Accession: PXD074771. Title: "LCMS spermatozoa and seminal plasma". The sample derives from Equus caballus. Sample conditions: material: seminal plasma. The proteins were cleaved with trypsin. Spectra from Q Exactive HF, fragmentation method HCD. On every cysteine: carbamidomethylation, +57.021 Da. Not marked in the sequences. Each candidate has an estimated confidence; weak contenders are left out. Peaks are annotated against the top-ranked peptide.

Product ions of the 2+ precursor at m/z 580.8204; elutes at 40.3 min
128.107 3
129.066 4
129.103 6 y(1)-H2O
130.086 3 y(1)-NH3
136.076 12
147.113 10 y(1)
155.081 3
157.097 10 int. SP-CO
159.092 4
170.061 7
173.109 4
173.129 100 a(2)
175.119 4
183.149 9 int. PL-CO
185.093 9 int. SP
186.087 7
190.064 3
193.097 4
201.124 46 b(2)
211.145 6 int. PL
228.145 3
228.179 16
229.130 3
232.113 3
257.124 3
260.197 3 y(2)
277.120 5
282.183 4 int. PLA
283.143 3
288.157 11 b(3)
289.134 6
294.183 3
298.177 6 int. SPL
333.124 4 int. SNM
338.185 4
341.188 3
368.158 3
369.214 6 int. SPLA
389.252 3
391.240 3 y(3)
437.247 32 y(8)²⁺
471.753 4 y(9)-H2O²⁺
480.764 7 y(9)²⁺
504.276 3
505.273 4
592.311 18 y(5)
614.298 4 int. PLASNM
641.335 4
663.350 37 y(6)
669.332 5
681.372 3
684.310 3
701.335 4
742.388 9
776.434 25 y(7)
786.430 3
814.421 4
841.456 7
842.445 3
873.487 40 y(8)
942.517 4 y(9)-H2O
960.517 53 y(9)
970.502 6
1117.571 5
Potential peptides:
  TVSPLASNMLK, probability 99%
Mods: none; Formula: C50H89N13O16S; Monoisotopic mass: 1159.6271 Da; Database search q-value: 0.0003; Neutral mass: 1159.626 Da; Order not fixed by the main ion series: T1-V2, S7-N8